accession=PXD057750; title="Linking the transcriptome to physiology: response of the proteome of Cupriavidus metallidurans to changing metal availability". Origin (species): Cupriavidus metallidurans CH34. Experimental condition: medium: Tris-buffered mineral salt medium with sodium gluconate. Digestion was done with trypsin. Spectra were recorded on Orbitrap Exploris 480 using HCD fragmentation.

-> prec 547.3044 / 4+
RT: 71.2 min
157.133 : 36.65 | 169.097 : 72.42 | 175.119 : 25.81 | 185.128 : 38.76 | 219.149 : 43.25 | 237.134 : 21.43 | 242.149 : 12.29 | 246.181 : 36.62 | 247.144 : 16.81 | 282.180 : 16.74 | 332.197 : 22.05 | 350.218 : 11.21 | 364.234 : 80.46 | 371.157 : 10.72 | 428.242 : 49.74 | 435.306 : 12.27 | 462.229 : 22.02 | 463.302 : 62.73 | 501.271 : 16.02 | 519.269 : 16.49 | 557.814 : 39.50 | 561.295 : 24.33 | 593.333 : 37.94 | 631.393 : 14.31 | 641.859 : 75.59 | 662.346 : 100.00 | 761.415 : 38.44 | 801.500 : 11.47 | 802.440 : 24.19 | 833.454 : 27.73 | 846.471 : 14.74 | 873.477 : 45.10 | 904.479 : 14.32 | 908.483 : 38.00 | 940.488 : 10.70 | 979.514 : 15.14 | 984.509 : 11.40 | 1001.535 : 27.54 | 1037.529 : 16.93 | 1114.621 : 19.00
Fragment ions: 246.18 is y2 +VK; 802.44 is y7; 873.48 is y8 +A; 1114.62 is y10 +LQ; 557.81 is y10(2+); 641.86 is y12(2+) +PA; 428.24 is y12(3+); 519.27 is y15(3+) +SDA; 364.23 is b3 +ILH; 463.30 is b4 +V; 631.39 is b6 +PA; 833.45 is b8 +SD; 1001.54 is b10 +AP; 501.27 is b10(2+); 593.33 is b12(2+) +AL; 984.51 is y9-17; 435.31 is a4; 157.13 is internal AL-28; 169.10 is internal PA; 185.13 is internal AL; 237.13 is internal HV; 242.15 is internal LQ; 282.18 is internal PAL; 350.22 is internal LHV; 371.16 is internal PASD
Likeliest peptide: ILHVPASDAPALQAGDRVEVK, probability 99%
PTMs: none
Chemical formula: C96H160N28O30
Calculated mass: 2185.1855 Da
Precursor error: +1.4 ppm
Share of listed intensity explained: 66%
Observed mass: 2185.188 Da
Stretches of unproven order: I1-H3, P5-A6, S7-D8, G15-E19, V20-K21